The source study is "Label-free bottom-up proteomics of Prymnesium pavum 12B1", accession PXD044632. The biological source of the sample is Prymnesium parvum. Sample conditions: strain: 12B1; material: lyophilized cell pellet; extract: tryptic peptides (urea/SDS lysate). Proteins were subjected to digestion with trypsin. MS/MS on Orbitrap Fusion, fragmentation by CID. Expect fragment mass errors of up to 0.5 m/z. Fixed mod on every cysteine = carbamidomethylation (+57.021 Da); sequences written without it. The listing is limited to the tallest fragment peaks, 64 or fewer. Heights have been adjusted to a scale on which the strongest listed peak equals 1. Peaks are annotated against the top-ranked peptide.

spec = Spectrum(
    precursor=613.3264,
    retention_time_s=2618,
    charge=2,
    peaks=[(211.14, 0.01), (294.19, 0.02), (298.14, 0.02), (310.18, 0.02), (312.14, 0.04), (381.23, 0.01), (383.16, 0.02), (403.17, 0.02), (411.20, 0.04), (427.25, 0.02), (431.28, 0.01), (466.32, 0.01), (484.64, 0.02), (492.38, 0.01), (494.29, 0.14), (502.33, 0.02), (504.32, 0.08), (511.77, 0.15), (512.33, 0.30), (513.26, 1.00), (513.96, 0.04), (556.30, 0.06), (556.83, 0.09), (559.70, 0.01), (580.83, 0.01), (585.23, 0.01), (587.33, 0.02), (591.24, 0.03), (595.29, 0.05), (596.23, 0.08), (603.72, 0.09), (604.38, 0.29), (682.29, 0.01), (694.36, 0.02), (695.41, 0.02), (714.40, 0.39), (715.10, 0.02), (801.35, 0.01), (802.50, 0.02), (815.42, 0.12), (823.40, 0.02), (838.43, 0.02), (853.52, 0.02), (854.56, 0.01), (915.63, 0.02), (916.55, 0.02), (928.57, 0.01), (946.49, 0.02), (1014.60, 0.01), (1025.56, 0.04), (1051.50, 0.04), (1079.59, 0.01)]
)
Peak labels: 411.20 -> b4, 431.28 -> y3, 494.29 -> b5-H2O, 502.33 -> y4, 504.32 -> y9-H2O^2, 512.33 -> b5, 513.26 -> y9^2, 556.83 -> y10^2, 591.24 -> b6-H2O, 604.38 -> p-H2O^2, 714.40 -> y6, 815.42 -> y7, 1025.56 -> y9, 1051.50 -> b10
Call: ISPLTPDAQQR (near certain)
Modifications: none | Elemental formula: C52H88N16O18 | Share of listed intensity explained: 72% | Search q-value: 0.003 | Source protein: Amidohydrolase-related domain-containing protein (AB1Y20_002979, A0AB34JD75) | Taxon: Prymnesium parvum | Precursor neutral mass: 1224.638 Da | Termini: one end was not made by the enzyme | Residues whose order the peaks leave open: P3-L4, P6-D7